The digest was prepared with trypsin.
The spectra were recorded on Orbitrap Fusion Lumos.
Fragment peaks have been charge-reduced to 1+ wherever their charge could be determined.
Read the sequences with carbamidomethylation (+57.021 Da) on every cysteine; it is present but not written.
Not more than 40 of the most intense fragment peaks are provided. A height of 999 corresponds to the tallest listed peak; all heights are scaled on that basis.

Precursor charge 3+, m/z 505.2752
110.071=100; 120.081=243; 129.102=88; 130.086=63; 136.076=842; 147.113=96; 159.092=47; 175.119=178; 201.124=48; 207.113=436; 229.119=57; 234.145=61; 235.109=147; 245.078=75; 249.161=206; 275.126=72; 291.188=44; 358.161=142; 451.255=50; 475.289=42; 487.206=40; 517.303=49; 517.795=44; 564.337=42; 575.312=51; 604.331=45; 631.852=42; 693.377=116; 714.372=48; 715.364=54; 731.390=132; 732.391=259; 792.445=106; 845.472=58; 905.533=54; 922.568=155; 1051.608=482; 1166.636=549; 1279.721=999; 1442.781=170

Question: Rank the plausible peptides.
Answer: AYLDELVELHRR
Reliability: 99%

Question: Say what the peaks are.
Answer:
- imm(H), 110.07
- imm(Y), 136.08
- y1, 175.12
- int LD-CO, 201.12
- a2, 207.11
- int LD, 229.12
- b2, 235.11
- int DE, 245.08
- y4^2, 291.19
- int LDE, 358.16
- y3-NH3, 451.26
- y8-H2O^2, 517.30
- y8-NH3^2, 517.80
- y4-NH3, 564.34
- y9-NH3^2, 575.31
- y10-NH3^2, 631.85
- y5-NH3, 693.38
- y6-NH3, 792.45
- y7-NH3, 905.53
- y7, 922.57
- y8, 1051.61
- y9, 1166.64
- y10, 1279.72
- y11, 1442.78

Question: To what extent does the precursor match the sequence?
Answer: The computed m/z is 505.2756; the error is therefore -0.7 ppm.